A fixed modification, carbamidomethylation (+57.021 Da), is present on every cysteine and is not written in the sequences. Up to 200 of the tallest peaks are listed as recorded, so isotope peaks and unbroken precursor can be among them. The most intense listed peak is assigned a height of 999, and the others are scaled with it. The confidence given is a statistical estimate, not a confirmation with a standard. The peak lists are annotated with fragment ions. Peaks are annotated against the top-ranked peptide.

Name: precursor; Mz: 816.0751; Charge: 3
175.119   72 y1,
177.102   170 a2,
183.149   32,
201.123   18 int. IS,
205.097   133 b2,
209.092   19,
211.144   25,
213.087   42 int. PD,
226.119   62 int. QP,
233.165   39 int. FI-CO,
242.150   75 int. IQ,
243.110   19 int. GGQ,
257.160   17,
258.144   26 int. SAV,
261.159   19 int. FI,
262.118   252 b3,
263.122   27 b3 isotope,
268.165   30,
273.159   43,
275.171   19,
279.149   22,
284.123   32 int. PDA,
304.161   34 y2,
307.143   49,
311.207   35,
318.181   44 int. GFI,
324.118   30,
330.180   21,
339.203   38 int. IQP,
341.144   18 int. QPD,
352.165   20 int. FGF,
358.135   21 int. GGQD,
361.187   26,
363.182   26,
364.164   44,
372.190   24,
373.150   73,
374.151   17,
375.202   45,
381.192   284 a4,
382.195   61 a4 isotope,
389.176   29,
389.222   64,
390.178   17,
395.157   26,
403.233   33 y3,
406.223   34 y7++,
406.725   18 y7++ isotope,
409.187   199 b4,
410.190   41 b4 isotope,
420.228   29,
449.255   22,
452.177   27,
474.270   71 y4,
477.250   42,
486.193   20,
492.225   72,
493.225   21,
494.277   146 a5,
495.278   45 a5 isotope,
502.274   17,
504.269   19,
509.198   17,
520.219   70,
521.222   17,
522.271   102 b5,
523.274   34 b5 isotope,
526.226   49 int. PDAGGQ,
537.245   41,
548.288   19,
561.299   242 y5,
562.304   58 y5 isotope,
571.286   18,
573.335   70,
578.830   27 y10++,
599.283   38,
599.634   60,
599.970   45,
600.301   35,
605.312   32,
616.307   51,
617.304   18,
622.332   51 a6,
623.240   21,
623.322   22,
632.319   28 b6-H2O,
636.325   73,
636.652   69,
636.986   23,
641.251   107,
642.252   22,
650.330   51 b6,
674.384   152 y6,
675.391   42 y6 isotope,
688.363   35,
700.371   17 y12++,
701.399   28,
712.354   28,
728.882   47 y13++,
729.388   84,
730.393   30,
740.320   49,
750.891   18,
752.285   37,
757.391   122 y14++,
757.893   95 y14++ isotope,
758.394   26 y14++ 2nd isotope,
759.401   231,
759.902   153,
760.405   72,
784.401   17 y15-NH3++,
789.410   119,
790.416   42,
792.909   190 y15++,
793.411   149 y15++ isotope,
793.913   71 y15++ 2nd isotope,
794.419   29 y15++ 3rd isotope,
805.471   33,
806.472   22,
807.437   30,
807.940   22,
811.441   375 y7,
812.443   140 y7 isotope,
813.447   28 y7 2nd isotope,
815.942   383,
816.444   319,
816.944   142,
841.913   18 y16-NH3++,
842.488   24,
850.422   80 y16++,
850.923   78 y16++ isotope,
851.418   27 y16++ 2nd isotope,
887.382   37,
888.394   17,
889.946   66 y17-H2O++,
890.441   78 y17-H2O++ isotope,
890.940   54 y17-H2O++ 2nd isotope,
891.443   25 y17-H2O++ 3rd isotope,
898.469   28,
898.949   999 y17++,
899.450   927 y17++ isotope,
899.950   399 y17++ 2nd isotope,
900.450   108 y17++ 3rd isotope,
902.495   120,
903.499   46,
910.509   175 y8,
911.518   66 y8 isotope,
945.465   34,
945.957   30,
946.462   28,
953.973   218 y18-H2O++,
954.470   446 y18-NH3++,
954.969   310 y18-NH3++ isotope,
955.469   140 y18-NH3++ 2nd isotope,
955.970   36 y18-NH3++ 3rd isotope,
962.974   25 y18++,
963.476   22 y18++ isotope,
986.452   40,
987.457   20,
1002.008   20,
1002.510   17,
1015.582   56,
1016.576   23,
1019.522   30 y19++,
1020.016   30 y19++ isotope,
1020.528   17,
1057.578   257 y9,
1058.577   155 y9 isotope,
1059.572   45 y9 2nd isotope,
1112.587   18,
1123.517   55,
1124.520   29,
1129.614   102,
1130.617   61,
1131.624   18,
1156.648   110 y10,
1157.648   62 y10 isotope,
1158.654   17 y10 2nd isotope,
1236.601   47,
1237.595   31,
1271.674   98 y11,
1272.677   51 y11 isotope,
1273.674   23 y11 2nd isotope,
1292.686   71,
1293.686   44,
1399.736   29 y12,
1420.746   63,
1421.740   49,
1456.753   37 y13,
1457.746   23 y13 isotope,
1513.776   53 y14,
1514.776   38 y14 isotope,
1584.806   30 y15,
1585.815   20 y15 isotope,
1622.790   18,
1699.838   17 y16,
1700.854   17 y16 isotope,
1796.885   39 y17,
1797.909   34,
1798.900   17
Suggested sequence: GFGFIQPDAGGQDVFVHISAVER, 0.99
Chemical formula: C111H164N30O33; Bond coverage: 21 of 22; Precursor neutral mass: 2445.203 Da; Order taken from the database: G1-F2

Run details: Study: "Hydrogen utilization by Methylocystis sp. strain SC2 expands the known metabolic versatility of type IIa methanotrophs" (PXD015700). The specimen is from Methylocystis hydrogenophila. Sample conditions: strain: SC2; material: cells. Proteins were proteolysed with trypsin. Data were collected on Q Exactive.